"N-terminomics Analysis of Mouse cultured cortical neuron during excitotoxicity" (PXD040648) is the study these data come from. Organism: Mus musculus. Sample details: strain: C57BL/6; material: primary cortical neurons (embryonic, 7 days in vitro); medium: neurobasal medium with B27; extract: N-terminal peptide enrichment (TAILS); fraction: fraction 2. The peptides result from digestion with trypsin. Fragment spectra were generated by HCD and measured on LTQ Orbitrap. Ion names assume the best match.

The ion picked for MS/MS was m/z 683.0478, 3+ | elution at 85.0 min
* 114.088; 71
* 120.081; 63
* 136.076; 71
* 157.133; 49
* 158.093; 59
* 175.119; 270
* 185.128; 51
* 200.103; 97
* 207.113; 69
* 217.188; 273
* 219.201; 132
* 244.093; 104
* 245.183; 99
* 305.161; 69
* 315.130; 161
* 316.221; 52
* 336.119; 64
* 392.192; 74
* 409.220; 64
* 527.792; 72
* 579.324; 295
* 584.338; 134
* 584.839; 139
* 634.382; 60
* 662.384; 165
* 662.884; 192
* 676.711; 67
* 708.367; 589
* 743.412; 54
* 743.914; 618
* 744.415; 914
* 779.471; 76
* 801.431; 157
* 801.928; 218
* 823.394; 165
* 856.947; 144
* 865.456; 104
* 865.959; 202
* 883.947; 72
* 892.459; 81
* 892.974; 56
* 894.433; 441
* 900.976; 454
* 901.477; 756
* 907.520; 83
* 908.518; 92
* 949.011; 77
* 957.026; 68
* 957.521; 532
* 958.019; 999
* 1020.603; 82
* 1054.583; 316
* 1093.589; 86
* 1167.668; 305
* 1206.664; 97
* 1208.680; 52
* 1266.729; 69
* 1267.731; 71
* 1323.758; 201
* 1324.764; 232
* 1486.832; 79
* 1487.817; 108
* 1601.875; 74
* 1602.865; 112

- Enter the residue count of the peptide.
  Residue count: 18.

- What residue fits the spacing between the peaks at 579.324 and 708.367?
  Gap of 129.043 observed, consistent with residue mass 129.043 for glutamate (E).

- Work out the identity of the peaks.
  y(1) +R = 175.119, y(3) +SF = 409.220, y(5) +GI = 579.324, y(6) +E = 708.367, y(7) +D = 823.394, y(8) +A = 894.433, y(9) +K[Dimethyl:2H(4)] = 1054.583, y(9)++ = 527.792, y(10) +L = 1167.668, y(10)++ = 584.338, y(11) +V = 1266.729, y(12) +G = 1323.758, y(12)++ = 662.384, y(13) +Y = 1486.832, y(13)++ = 743.914, y(14)++ +D = 801.431, y(15)++ +Q = 865.456, y(16)++ +A = 900.976, y(17)++ +I = 957.521, y(1)-NH3 = 158.093, y(2)-NH3 = 305.161, y(3)-NH3 = 392.192, y(15)-NH3++ = 856.947, y(16)-NH3++ = 892.459, y(17)-NH3++ = 949.011, a(2) = 219.201, internal IA-CO = 157.133, internal IA = 185.128, internal AQ = 200.103, internal QD = 244.093, internal AQD = 315.130, internal DYG = 336.119, imm F = 120.081, imm Y = 136.076, y(10)++ isotope = 584.839, y(12)++ isotope = 662.884, y(13)++ isotope = 744.415, y(14)++ isotope = 801.928, y(15)++ isotope = 865.959, y(16)++ isotope = 901.477, y(17)++ isotope = 958.019, y(11) isotope = 1267.731, y(12) isotope = 1324.764

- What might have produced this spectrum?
  [Dimethyl:2H(4)]-TIAQDYGVLK[Dimethyl:2H(4)]ADEGISFR 90%